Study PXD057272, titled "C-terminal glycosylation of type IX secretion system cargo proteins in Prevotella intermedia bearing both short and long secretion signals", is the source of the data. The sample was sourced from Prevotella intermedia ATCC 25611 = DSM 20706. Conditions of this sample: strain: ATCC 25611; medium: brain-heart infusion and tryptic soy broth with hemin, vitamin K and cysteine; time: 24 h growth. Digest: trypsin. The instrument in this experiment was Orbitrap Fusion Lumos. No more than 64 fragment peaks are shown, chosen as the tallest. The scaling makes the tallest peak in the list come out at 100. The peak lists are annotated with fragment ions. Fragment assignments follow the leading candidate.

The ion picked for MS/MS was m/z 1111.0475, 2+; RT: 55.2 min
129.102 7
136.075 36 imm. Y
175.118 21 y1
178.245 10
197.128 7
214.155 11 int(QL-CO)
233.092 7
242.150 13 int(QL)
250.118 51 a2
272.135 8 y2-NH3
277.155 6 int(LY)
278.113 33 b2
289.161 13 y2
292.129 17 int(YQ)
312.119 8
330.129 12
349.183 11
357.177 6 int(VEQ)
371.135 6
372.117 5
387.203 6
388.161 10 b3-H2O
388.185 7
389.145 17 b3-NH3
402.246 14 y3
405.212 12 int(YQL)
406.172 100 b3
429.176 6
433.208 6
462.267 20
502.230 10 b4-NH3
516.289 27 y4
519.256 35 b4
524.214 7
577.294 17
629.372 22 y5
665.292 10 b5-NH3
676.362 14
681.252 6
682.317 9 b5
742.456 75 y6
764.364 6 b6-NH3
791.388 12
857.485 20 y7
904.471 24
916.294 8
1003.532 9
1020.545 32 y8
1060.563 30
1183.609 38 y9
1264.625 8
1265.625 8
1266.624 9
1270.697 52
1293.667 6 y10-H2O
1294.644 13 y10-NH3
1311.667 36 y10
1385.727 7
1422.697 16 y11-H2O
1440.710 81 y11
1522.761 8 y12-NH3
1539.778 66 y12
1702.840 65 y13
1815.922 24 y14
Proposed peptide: NYQLYVEQYYDLLNLNR [99%]
Molecular formula: C102H149N25O31 | Monoisotopic mass: 2220.0851 Da | Precursor mass error: -2.1 ppm | Bond coverage: 15 of 16 | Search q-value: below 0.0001